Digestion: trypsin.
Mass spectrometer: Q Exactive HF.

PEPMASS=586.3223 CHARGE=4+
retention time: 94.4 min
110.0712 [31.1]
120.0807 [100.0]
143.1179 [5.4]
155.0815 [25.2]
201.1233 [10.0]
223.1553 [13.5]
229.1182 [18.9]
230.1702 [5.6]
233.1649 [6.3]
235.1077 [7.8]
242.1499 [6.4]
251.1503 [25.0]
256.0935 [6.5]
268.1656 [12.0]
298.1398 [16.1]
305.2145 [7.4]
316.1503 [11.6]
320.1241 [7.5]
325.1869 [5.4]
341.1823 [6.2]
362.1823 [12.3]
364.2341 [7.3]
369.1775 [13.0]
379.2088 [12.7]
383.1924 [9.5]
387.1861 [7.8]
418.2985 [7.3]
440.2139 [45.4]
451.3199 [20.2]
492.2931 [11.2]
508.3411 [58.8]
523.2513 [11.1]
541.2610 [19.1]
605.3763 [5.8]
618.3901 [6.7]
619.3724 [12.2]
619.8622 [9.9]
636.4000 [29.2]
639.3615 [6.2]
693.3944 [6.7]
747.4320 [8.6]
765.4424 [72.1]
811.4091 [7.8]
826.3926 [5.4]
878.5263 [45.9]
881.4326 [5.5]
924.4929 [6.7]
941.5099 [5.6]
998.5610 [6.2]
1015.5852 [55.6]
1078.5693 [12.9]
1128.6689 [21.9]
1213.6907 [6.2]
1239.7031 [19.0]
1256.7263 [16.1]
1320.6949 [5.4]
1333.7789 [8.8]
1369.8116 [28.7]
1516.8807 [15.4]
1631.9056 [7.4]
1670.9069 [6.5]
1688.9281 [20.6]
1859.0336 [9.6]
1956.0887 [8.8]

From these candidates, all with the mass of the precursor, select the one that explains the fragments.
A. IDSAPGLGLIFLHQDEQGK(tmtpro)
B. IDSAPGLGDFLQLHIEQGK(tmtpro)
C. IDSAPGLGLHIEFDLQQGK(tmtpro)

Candidate B: IDSAPGLGDFLQLHIEQGK(tmtpro). Matched b and y fragment ions: 12 for A, 19 for B and 11 for C.

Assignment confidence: 99%
Peaks accounted for: 110.0712 = immonium H, 120.0807 = immonium F, 155.0815 = int PG, 201.1233 = a2, 223.1553 = int LH-CO, 229.1182 = b2, 242.1499 = int LQ, 251.1503 = int LH, 268.1656 = int PGL, 298.1398 = b3-H2O, 305.2145 = whole tag, 316.1503 = b3, 320.1241 = int GDF, 325.1869 = int PGLG, 364.2341 = int LHI, 369.1775 = b4-H2O, 379.2088 = int QLH, 387.1861 = b4, 440.2139 = int PGLGD, 451.3199 = y1, 492.2931 = int LQLH, 508.3411 = y2, 523.2513 = b6-H2O, 541.2610 = b6, 618.3901 = y3-H2O, 619.3724 = y3-NH3, 619.8622 = y8-H2O++, 636.4000 = y3, 747.4320 = y4-H2O, 765.4424 = y4, 826.3926 = b9, 878.5263 = y5, 998.5610 = y6-NH3, 1015.5852 = y6, 1128.6689 = y7, 1239.7031 = y8-NH3, 1256.7263 = y8, 1369.8116 = y9, 1516.8807 = y10, 1631.9056 = y11, 1670.9069 = y12-H2O, 1688.9281 = y12, 1859.0336 = y14, 1956.0887 = y15